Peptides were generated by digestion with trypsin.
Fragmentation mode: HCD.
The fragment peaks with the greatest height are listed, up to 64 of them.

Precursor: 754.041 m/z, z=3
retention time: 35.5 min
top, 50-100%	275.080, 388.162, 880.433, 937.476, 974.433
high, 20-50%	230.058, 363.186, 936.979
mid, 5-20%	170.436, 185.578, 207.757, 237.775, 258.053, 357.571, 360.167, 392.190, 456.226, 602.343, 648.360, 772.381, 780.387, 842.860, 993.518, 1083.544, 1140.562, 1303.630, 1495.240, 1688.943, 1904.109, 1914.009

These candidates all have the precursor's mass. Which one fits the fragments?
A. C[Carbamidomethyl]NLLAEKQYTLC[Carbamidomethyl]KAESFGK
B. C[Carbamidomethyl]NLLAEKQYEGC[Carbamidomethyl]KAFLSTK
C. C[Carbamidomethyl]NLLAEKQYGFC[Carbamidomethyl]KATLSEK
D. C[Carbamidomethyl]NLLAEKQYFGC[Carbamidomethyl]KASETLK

Option: C; peptide: C[Carbamidomethyl]NLLAEKQYGFC[Carbamidomethyl]KATLSEK. Ion types: b and y; matched: 8 for A, 8 for B, 11 for C and 9 for D.

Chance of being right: 0.99
Peak labels: y3 (363.186) | y6 (648.360) | y9 (1083.544) | y10 (1140.562) | y11 (1303.630) | y13++ (780.387) | y15++ (880.433) | y16++ (936.979) | y17++ (993.518) | b2 (275.080) | b3 (388.162) | b2-NH3 (258.053) | a3 (360.167) | y16++ isotope (937.476)